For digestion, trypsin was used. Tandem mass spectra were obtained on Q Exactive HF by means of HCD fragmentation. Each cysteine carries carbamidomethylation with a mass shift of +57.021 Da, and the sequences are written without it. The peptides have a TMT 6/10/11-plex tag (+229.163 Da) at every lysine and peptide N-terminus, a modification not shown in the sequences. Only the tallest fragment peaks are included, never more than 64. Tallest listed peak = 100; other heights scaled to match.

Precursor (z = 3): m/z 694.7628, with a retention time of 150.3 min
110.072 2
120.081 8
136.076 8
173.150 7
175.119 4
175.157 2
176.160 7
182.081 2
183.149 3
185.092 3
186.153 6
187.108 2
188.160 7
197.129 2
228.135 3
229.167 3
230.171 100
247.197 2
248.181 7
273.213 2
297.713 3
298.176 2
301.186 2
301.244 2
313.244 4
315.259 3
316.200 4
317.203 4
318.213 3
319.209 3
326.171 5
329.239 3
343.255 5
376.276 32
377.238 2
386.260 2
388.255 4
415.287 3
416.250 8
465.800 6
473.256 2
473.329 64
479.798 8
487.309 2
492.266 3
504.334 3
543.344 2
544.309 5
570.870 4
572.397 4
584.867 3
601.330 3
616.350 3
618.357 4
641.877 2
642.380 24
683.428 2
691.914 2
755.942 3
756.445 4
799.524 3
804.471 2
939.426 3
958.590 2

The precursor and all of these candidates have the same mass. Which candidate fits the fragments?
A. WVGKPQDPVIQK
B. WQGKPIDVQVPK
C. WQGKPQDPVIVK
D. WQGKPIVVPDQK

Candidate B: WQGKPIDVQVPK. Totals of matched b and y ions: 3 for A, 13 for B, 7 for C and 8 for D.

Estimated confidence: 99%
Annotated peaks:
376.28 y1
473.33 y2
572.40 y3
799.52 y5
416.25 b1
544.31 b2
601.33 b3
958.59 b4
479.80 b4²⁺
584.87 b6²⁺
642.38 b7²⁺
691.91 b8²⁺
755.94 b9²⁺
683.43 y4-NH3
388.26 a1
326.17 internal PID
543.34 internal QGK
230.17 tag ion
756.45 b9²⁺ M+1